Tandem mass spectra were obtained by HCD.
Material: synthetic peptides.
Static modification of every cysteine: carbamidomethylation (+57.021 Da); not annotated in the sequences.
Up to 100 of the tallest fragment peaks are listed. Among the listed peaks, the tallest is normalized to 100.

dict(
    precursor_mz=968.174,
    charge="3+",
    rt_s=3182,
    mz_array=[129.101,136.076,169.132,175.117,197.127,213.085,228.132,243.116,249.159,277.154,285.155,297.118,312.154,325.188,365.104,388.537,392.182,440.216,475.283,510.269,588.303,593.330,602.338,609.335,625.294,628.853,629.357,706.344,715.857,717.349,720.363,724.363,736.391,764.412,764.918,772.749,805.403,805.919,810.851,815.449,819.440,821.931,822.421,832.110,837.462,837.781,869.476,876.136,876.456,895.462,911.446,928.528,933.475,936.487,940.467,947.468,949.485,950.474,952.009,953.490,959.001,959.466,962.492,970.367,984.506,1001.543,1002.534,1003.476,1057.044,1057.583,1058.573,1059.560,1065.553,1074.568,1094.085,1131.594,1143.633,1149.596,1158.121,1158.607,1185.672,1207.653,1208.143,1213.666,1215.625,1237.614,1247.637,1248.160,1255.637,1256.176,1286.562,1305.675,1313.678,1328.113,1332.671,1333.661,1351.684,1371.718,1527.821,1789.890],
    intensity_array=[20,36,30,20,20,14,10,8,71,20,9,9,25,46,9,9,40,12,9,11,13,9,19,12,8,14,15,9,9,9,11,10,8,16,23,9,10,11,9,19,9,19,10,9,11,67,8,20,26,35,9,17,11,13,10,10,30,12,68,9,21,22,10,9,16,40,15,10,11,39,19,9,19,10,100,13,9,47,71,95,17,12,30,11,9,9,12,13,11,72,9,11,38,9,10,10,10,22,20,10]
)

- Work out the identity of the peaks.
  175.117,y1
602.338,y4
815.449,y6
928.528,y7
1057.583,y8
1185.672,y9
593.330,y9(2+)
628.853,y10(2+)
1371.718,y11
1527.821,y13
764.412,y13(2+)
821.931,y14(2+)
1789.890,y15
895.462,y15(2+)
952.009,y16(2+)
1001.543,y17(2+)
1065.553,y18(2+)
1094.085,y19(2+)
1158.121,y20(2+)
1207.653,y21(2+)
1256.176,y22(2+)
837.781,y22(3+)
1313.678,y23(2+)
277.154,b2
392.182,b3
588.303,b5
1057.044,y18-17(2+)
1149.596,y20-17(2+)
1247.637,y22-17(2+)
249.159,a2
962.492,precursor-17(3+)
169.132,internal PV-28
197.127,internal PV
213.085,internal DP
228.132,internal VQ
285.155,internal VQG
312.154,internal DPV
325.188,internal PVQ
510.269,internal PVQGQ
609.335,internal PVQGQV
136.076,imm Y
629.357,y10(2+)+i
764.918,y13(2+)+i

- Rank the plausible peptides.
  LYDPVQGQVLFDGVDAKELNVQWLR
Match confidence: 99%